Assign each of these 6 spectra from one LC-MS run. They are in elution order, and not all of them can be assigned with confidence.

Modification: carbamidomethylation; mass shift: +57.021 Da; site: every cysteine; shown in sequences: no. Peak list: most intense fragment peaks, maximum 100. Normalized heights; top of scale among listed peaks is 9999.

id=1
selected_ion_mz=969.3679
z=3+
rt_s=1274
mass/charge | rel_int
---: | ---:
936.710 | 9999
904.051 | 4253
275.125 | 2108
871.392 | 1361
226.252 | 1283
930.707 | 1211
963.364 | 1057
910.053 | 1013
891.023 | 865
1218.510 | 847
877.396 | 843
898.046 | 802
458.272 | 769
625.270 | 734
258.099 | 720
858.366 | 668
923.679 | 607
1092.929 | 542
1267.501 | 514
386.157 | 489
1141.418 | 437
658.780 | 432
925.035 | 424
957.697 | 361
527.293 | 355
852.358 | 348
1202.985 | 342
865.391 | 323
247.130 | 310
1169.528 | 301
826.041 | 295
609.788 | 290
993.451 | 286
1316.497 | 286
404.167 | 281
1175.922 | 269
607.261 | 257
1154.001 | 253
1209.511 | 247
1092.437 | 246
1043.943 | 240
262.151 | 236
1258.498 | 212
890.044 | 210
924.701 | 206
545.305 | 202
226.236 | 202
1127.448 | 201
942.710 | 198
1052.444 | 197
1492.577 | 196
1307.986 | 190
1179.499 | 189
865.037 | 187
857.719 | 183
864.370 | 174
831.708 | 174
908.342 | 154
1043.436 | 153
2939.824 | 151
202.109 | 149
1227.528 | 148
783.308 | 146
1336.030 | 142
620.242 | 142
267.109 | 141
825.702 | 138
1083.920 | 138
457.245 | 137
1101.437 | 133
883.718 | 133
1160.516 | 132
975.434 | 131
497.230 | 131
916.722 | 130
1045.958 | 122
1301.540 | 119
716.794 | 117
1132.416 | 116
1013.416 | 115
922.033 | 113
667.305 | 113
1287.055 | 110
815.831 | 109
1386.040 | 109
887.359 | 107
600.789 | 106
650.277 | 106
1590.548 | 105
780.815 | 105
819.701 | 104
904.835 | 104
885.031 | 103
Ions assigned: y2 at 262.151 | y4 at 458.272 | y5 at 625.270 | y8 at 993.451 | y8 2+ at 497.230 | y10 2+ at 658.780 | y12 2+ at 780.815 | y21 2+ at 1316.497 | y22 3+ at 923.679 | b2 at 275.125 | b3 at 404.167 | b5 at 620.242 | b6 at 783.308 | b13 at 1590.548 | b18 2+ at 1141.418 | y5-H3PO4 at 527.293 | y5-H2O at 607.261 | y8-H2O at 975.434 | y10-H3PO4 2+ at 609.788 | y11-H3PO4 2+ at 667.305 | y17-H3PO4 2+ at 1013.416 | y20-H3PO4 2+ at 1202.985 | y21-H3PO4 2+ at 1267.501 | y21-NH3 2+ at 1307.986 | y22-H3PO4 2+ at 1336.030 | b3-H2O at 386.157 | b13-H3PO4 at 1492.577 | b15-H3PO4 2+ at 908.342 | b18-H3PO4 2+ at 1092.437 | b18-H2O 2+ at 1132.416 | b19-H3PO4 2+ at 1175.922 | a2 at 247.130 | precursor-H3PO4 3+ at 936.710 | precursor-H2O 3+ at 963.364 | internal HE at 267.109
First choice: HHESEYGTTHS[Phospho]EDRS[Phospho]PRDS[Phospho]PVSR (0.70) or HHESEYGT[Phospho]THSEDRS[Phospho]PRDS[Phospho]PVSR (0.10) or HHESEYGTT[Phospho]HSEDRS[Phospho]PRDS[Phospho]PVSR (0.10)

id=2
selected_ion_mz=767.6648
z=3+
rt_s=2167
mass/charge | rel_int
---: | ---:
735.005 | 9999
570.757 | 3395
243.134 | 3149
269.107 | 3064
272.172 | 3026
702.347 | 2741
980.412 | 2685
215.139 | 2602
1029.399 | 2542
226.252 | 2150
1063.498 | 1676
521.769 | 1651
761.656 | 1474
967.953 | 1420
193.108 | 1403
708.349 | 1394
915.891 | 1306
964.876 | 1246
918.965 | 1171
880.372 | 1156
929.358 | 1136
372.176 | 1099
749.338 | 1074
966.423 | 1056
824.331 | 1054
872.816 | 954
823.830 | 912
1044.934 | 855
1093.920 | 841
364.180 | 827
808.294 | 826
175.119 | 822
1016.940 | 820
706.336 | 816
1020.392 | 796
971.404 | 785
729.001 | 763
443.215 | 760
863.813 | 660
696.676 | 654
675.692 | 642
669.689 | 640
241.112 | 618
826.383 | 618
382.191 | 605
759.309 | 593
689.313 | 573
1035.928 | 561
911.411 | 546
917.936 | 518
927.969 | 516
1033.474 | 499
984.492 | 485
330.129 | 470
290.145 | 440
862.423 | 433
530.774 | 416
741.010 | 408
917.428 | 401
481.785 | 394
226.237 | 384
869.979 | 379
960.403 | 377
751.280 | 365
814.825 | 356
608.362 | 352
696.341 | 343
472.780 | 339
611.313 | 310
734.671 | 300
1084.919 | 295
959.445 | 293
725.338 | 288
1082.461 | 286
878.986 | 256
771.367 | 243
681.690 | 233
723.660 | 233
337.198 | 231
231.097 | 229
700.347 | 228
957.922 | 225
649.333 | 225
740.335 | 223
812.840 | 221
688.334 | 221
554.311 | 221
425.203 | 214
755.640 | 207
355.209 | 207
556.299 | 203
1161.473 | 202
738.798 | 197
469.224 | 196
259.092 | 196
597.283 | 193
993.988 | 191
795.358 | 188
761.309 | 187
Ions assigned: y1 at 175.119 | y2 at 272.172 | y5 at 706.336 | y8 2+ at 570.757 | y15 2+ at 960.403 | y16 2+ at 1016.940 | y17 2+ at 1082.461 | b2 at 269.107 | b3 at 382.191 | b4 at 469.224 | b5 at 597.283 | b6 at 725.338 | b7 at 826.383 | b10 at 1161.473 | y3-H3PO4 at 355.209 | y5-H3PO4 at 608.362 | y5-H2O at 688.334 | y5-NH3 at 689.313 | y8-H3PO4 2+ at 521.769 | y15-H3PO4 2+ at 911.411 | y16-H3PO4 2+ at 967.953 | y17-H3PO4 2+ at 1033.474 | b3-H2O at 364.180 | b10-H3PO4 at 1063.498 | b13-H3PO4 2+ at 749.338 | b15-H2O 2+ at 915.891 | b16-H3PO4 2+ at 966.423 | a2 at 241.112 | precursor-H3PO4 3+ at 735.005 | precursor-H2O 3+ at 761.656
First choice: HMLSQQTPGT[Phospho]PRT[Phospho]PRT[Phospho]PR (0.95)
Chemical formula: C86H148N31O35P3S
Error: +1.7 ppm
Backbone bonds with an ion: 11 of 17
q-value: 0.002
Species: Arabidopsis thaliana

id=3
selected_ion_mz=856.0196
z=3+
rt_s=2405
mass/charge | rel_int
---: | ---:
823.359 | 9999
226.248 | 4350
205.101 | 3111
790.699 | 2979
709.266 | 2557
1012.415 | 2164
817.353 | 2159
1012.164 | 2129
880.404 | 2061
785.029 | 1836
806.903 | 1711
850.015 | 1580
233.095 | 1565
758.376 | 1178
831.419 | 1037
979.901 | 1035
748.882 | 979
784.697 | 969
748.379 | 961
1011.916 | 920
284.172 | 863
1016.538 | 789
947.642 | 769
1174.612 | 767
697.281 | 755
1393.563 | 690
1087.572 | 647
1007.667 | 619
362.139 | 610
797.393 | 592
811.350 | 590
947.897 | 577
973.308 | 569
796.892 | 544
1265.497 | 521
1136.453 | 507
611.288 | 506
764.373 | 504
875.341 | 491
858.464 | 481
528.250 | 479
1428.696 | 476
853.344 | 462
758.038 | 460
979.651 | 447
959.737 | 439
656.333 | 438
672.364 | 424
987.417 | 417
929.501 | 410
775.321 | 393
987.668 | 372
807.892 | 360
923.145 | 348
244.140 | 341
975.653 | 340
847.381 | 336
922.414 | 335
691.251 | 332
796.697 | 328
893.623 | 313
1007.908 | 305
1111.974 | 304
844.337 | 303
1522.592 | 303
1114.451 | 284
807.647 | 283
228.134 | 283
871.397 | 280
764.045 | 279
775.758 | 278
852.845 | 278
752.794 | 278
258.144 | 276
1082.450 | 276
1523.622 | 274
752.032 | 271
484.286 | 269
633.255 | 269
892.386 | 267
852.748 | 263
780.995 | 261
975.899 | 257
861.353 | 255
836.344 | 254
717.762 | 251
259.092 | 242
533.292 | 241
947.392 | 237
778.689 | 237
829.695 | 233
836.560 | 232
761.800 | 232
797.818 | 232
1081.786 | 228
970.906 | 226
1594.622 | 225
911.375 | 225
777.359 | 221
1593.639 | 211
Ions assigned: y2 at 284.172 | y4 at 484.286 | y6 at 672.364 | y8 at 858.464 | y9 at 929.501 | y10 at 1016.538 | y11 at 1087.572 | y12 at 1174.612 | y13 2+ at 656.333 | y15 2+ at 748.379 | y17 2+ at 880.404 | y18 2+ at 970.906 | b2 at 244.140 | b13 2+ at 775.758 | y17-H3PO4 2+ at 831.419 | y17-H2O 2+ at 871.397 | b5-H3PO4 at 528.250 | b6-H3PO4 at 709.266 | b8-H3PO4 at 973.308 | b12-H3PO4 2+ at 691.251 | precursor-H3PO4 3+ at 823.359 | precursor-H2O 3+ at 850.015 | internal ASV at 258.144 | y15 2+ iso1 at 748.882
First choice: SRS[Phospho]SQT[Phospho]PS[Phospho]PSHSASASVTSSLHK (0.45) or SRSS[Phospho]QT[Phospho]PS[Phospho]PSHSASASVTSSLHK (0.35) or S[Phospho]RSSQT[Phospho]PS[Phospho]PSHSASASVTSSLHK (0.15)

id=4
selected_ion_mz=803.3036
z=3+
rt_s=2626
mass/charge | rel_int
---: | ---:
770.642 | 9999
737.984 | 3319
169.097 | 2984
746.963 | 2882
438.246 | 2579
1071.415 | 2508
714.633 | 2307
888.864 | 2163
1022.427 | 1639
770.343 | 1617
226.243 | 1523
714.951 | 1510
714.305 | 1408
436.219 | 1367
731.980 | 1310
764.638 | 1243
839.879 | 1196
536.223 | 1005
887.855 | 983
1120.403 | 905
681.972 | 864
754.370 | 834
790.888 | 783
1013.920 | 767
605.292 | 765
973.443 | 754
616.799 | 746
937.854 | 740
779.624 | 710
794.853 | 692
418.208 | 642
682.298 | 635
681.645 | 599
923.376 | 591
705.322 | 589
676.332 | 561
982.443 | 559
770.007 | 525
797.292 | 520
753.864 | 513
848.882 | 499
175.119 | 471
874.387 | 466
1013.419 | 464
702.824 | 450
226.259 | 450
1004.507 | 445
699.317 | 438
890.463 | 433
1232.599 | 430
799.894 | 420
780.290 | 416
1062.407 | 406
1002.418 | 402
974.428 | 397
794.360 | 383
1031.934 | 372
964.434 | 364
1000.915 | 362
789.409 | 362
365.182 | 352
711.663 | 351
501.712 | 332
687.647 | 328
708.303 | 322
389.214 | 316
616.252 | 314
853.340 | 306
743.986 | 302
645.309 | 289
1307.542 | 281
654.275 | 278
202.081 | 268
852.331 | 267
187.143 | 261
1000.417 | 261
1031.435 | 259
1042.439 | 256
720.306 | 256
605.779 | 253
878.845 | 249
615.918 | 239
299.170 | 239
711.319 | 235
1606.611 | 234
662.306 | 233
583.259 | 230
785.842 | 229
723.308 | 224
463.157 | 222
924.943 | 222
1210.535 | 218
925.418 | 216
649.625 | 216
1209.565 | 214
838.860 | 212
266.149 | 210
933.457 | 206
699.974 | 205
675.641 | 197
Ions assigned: y1 at 175.119 | y4 at 536.223 | y14 2+ at 937.854 | y17 2+ at 1120.403 | y18 3+ at 779.624 | b2 at 169.097 | b3 at 266.149 | b14 2+ at 853.340 | y4-H3PO4 at 438.246 | y8-H3PO4 at 1002.418 | y8-H3PO4 2+ at 501.712 | y14-H3PO4 2+ at 888.864 | y17-H3PO4 2+ at 1071.415 | b5-H3PO4 at 436.219 | b11-H3PO4 at 1210.535 | b15-H3PO4 2+ at 887.855 | precursor-H3PO4 3+ at 770.642 | precursor-H2O 3+ at 797.292 | internal PPTS[Phospho] at 463.157
First choice: APPTS[Phospho]PPQERS[Phospho]PYHS[Phospho]PPS[Phospho]R (0.70) or APPTS[Phospho]PPQERS[Phospho]PY[Phospho]HSPPS[Phospho]R (0.15)
Species: Arabidopsis thaliana

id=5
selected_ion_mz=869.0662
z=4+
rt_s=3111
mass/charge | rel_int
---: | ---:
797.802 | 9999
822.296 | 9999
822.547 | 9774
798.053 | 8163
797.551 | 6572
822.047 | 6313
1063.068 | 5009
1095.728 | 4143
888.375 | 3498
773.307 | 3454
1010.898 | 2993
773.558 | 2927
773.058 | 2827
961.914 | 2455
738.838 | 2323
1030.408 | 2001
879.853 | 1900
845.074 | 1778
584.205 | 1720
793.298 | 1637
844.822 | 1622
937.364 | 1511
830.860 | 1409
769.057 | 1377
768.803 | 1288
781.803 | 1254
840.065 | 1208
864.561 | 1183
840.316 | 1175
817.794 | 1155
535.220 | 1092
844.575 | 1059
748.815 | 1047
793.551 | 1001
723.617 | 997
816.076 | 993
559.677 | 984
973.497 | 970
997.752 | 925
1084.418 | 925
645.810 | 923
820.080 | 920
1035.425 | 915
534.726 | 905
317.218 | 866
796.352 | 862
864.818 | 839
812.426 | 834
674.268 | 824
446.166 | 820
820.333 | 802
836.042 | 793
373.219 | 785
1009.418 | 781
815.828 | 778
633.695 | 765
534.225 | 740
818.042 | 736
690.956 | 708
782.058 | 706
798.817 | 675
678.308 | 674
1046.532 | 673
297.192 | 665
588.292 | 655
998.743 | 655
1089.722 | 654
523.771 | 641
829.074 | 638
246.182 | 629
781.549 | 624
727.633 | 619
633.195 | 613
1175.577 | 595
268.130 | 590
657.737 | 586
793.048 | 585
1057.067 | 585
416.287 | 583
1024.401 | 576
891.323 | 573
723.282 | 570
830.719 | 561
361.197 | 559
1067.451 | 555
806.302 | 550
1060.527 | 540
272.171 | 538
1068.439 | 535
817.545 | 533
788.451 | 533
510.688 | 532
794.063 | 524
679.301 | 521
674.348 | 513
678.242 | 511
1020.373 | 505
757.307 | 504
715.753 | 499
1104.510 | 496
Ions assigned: y2 at 246.182 | y3 at 317.218 | y4 at 416.287 | y7 at 788.451 | y9 at 1046.532 | y9 2+ at 523.771 | y10 at 1175.577 | y10 2+ at 588.292 | y11 2+ at 645.810 | y13 2+ at 738.838 | y14 2+ at 796.352 | y15 2+ at 879.853 | y16 2+ at 937.364 | y17 2+ at 1010.898 | y17 3+ at 674.268 | y18 2+ at 1084.418 | y18 3+ at 723.282 | y15-H3PO4 2+ at 830.860 | y16-H3PO4 2+ at 888.375 | y17-H3PO4 2+ at 961.914 | y18-H3PO4 2+ at 1035.425 | b3-H3PO4 at 268.130 | b12-H3PO4 2+ at 678.242 | precursor-H3PO4 4+ at 844.575 | precursor-H2O 4+ at 864.561 | internal PAK at 297.192 | y18 3+ iso1 at 723.617 | precursor-H3PO4 4+ iso1 at 844.822 | precursor-H3PO4 4+ iso2 at 845.074 | precursor-H2O 4+ iso1 at 864.818
First choice: ST[Phospho]PAKNSDS[Phospho]EEM[Oxidation]FDS[Phospho]DGEDEEEDKEVAVK (0.25) or ST[Phospho]PAKNS[Phospho]DSEEM[Oxidation]FDS[Phospho]DGEDEEEDKEVAVK (0.20) or STPAKNS[Phospho]DS[Phospho]EEM[Oxidation]FDS[Phospho]DGEDEEEDKEVAVK (0.20) or S[Phospho]TPAKNS[Phospho]DSEEM[Oxidation]FDS[Phospho]DGEDEEEDKEVAVK (0.10)

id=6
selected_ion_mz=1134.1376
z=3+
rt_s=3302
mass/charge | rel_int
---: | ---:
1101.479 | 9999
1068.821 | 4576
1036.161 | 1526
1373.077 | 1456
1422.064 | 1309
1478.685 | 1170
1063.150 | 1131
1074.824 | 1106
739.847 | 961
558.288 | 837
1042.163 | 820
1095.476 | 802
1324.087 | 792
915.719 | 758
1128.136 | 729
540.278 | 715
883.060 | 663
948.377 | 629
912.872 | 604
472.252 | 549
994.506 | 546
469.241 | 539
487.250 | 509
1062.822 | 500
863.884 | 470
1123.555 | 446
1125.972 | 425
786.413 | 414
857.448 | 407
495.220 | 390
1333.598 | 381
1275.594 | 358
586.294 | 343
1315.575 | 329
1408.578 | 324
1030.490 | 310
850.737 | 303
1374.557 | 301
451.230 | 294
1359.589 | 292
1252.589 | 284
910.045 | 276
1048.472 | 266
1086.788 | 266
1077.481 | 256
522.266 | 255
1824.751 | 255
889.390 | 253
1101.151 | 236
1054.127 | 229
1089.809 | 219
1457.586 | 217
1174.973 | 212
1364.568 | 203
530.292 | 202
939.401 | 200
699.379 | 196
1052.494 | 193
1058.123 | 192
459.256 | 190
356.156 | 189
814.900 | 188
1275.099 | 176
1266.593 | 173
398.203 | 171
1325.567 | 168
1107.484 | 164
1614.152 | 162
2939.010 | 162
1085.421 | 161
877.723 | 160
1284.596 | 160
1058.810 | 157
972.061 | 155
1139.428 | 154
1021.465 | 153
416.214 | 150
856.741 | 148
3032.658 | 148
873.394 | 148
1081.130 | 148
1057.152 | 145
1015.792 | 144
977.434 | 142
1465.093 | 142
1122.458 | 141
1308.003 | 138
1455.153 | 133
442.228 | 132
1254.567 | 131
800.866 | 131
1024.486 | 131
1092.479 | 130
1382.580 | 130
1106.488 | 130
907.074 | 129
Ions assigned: y4 at 472.252 | y5 at 586.294 | y6 at 699.379 | y7 at 786.413 | y8 at 857.448 | y9 at 994.506 | y10 at 1123.555 | y11 at 1252.589 | y13 at 1478.685 | y13 2+ at 739.847 | y24 2+ at 1422.064 | y25 2+ at 1457.586 | b6 at 487.250 | b7 at 558.288 | b12 at 1052.494 | b21 2+ at 1139.428 | b24 2+ at 1308.003 | b27 2+ at 1465.093 | y19-H3PO4 2+ at 1125.972 | y24-H3PO4 2+ at 1373.077 | b5-H2O at 356.156 | b6-H2O at 469.241 | b7-H2O at 540.278 | b16-H3PO4 2+ at 800.866 | b18-H3PO4 at 1824.751 | b18-H3PO4 2+ at 912.872 | a6 at 459.256 | a7 at 530.292 | precursor-H3PO4 3+ at 1101.479 | precursor-H2O 3+ at 1128.136 | internal PPNAD at 495.220
First choice: AASGSLAPPNADRS[Phospho]RS[Phospho]GS[Phospho]PEEEHASINPAER (0.90)
Chemical formula: C128H209N44O59P3
Error: -0.3 ppm
Backbone bonds with an ion: 12 of 30
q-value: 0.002

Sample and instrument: The sample analysed here came from Arabidopsis thaliana. Sample details: strain: Col-0; genotype: wild type; material: root; treatment: abscisic acid (ABA); dose: 50 µM; time: 0 min; extract: phosphopeptide enrichment (HAMMOC). Digestion protease: trypsin. Measured on Q Exactive (HCD).